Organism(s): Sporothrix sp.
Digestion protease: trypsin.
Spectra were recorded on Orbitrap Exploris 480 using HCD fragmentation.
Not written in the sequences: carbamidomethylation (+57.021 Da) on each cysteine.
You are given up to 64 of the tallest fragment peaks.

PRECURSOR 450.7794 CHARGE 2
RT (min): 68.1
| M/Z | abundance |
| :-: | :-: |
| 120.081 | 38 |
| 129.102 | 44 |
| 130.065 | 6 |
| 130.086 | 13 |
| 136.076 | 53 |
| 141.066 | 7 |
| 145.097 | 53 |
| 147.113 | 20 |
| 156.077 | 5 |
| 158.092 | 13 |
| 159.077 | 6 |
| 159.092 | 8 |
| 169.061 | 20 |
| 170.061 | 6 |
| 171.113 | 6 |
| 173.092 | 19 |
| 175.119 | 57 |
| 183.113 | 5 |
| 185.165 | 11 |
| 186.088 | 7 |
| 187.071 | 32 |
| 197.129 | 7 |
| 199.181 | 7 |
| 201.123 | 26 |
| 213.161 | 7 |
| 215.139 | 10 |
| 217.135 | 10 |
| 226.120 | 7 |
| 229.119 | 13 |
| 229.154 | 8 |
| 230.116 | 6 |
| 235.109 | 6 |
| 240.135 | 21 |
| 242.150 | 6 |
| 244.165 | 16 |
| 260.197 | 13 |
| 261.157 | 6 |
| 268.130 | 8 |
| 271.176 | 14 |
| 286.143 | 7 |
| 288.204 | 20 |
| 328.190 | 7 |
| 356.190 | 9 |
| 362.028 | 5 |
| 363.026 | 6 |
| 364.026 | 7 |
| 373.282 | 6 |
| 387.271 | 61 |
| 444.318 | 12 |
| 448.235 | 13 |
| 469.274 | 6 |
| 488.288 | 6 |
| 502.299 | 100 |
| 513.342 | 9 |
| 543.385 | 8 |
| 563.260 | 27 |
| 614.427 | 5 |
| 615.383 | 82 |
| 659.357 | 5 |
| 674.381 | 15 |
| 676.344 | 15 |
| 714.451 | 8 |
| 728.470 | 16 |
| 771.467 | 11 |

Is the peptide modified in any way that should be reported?
No reportable modification.

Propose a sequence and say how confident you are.
TANAVALLK - 99%

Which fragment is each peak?
145.097	a2+
129.102	y1-H2O+
147.113	y1+
173.092	b2+
728.470	y7+
130.086	y1-NH3+
260.197	y2+
444.318	y4+
543.385	y5+
373.282	y3+
614.427	y6+
Probably co-isolated: EGVLDVLR (2+, m/z 450.76): y1+ 175.119, b2+ 187.071, y2+ 288.204, y3+ 387.271, y4+ 502.299, y5+ 615.383, y6+ 714.451